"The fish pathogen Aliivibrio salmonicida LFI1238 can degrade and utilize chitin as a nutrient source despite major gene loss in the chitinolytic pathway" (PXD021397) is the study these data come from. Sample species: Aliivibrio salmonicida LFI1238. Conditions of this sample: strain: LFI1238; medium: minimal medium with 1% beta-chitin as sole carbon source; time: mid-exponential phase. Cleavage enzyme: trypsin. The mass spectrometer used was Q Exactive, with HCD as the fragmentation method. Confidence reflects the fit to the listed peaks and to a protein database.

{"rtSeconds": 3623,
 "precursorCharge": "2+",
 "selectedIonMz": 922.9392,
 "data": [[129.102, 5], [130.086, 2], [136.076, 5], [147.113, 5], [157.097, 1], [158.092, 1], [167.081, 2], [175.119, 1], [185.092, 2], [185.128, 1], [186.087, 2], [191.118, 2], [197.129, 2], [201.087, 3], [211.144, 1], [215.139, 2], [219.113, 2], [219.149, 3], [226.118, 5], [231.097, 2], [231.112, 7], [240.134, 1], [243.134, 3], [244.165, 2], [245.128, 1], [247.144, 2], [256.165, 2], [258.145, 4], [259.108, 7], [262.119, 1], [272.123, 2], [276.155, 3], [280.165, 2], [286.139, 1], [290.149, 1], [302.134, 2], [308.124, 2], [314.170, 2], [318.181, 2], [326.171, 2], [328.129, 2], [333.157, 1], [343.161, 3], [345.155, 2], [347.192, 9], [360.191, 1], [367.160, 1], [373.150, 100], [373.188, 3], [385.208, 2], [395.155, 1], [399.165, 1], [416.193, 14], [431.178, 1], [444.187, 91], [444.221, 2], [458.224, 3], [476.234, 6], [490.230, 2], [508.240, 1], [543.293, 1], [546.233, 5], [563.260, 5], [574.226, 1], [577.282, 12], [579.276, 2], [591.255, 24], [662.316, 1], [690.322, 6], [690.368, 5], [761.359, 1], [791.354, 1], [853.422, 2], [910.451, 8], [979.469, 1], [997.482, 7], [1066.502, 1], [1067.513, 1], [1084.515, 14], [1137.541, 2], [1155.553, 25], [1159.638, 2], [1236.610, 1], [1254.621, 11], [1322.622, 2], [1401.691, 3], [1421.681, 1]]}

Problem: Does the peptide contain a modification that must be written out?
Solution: Yes, specifically cyclisation to pyroglutamate on the N-terminus.

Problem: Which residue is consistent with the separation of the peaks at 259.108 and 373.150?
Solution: The gap is 114.042, which matches asparagine (N), residue mass 114.043.

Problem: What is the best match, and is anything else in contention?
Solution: (pyro)-QFNAFVASSGYLTEAEK [firm, 99%]

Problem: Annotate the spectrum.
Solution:
y1-H2O: 129.102
y1-NH3: 130.086
imm. Y: 136.076
y1: 147.113
int. NA-CO: 158.092
int. NA: 186.087
int. AF-CO: 191.118
int. LT-H2O: 197.129
int. EA: 201.087
int. LT: 215.139
int. AF: 219.113
int. FV-CO: 219.149
int. TE: 231.097
a2: 231.112
int. FV: 247.144
y2-H2O: 258.145
b2: 259.108
int. FN: 262.119
y2: 276.155
int. TEA: 302.134
int. SGY: 308.124
int. AFV: 318.181
int. FNA: 333.157
a3: 345.155
y3: 347.192
b3: 373.150
int. SSGY: 395.155
a4: 416.193
int. TEAE: 431.178
b4: 444.187
y4-H2O: 458.224
y4: 476.234
a5: 563.260
b5-NH3: 574.226
y5: 577.282
b5: 591.255
b6: 690.322
y6: 690.368
b7: 761.359
y7: 853.422
y8: 910.451
y9-H2O: 979.469
y9: 997.482
y10-H2O: 1066.502
y10-H2O 13C: 1067.513
y10: 1084.515
y11-H2O: 1137.541
y11: 1155.553
y12-H2O: 1236.610
y12: 1254.621
y13: 1401.691
Probably mixed in: AAIEAFPSLPQFAVFDTAFHQTMPK (3+), giving y2 244.165, b3 256.165, b4 385.208, y11 1322.622, y12 1421.681